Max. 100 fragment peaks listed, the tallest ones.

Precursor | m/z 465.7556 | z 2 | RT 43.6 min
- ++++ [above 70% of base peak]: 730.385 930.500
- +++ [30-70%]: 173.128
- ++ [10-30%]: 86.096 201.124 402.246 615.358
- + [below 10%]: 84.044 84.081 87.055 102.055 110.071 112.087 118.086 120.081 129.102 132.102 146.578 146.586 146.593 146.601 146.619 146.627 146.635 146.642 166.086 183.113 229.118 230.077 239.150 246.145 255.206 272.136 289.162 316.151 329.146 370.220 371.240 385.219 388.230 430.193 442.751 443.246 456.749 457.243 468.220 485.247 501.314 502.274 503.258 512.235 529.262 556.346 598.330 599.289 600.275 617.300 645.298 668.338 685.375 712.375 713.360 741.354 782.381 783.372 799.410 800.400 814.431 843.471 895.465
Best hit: SLDNVRNL
Estimated confidence: 99%
Modifications: none
Elemental formula: C38H67N13O14
Calculated mass: 929.4930 Da
Precursor mass error: +3.9 ppm
Explained intensity: 82%
Bond coverage: 7 of 7
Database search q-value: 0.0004
Source protein: Cell cycle checkpoint protein RAD1 (RAD1, O60671)
Residues the ladder does not order: none
Peak labels:
ion	m/z
y1+	132.102
y2+	246.145
y3+	402.246
y4+	501.314
y5+	615.358
y6+	730.385
y7+	843.471
b2+	201.124
b3+	316.151
b4+	430.193
b5+	529.262
b7+	799.410
y2-NH3+	229.118
y3-NH3+	385.219
y5-NH3+	598.330
y6-H2O+	712.375
y6-NH3+	713.360
b2-H2O+	183.113
b5-NH3+	512.235
b6-NH3+	668.338
b7-NH3+	782.381
a2+	173.128
precursor-H2O++	456.749
precursor-NH3++	457.243
precursor+	930.500
DN internal	230.077
DNV internal	329.146
NVR internal	370.220
DNVR internal	485.247
imm. L/I	86.096
imm. N	87.055
imm. R-NH3	112.087

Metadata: Organism(s): Homo sapiens. Experimental condition: run type: fraction series; strain: SK-N-MC expressing HLA-A*02:01; material: cells; health: Ewing sarcoma; treatment: untreated; extract: HLA class I peptides (bb7.2 immunoprecipitation); fraction: 6. The samples were not digested with a protease. Acquisition was done on Orbitrap Fusion.